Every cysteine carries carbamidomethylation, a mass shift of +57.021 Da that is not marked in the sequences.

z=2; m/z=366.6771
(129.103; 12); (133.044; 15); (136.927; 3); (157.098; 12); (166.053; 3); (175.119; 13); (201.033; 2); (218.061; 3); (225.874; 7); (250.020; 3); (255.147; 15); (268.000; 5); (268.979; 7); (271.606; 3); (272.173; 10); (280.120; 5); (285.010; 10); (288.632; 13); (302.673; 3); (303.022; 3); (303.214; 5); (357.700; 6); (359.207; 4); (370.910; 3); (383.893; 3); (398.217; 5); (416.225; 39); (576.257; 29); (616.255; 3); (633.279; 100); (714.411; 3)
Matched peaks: a2 129.103 | imm. C(cam) 133.044 | b2 157.098 | y1 175.119 | internal-GC 218.061 | y2-NH3 255.147 | y2 272.173 | y5-NH3^2+ 280.120 | y5^2+ 288.632 | y3 359.207 | y4-H2O 398.217 | y4 416.225 | y5 576.257 | y6-NH3 616.255 | y6 633.279
Peptide call: VGCGSPR
Chance of being right: 99%
Modified residues: only the fixed ones
Molecular formula: C28H49N11O10S
Theoretical neutral mass: 731.3385 Da
Precursor mass error: +1.6 ppm
Bonds covered: 6 of 6
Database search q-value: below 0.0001
Organism: Homo sapiens
Stretches of unproven order: none

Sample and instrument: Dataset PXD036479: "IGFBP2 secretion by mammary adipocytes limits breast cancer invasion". Derived from Homo sapiens. Conditions of this sample: material: conditioned medium; extract: GFP-trap immunoprecipitation after DTBP cross-linking. The digestion used trypsin. Setup: Q Exactive HF, HCD.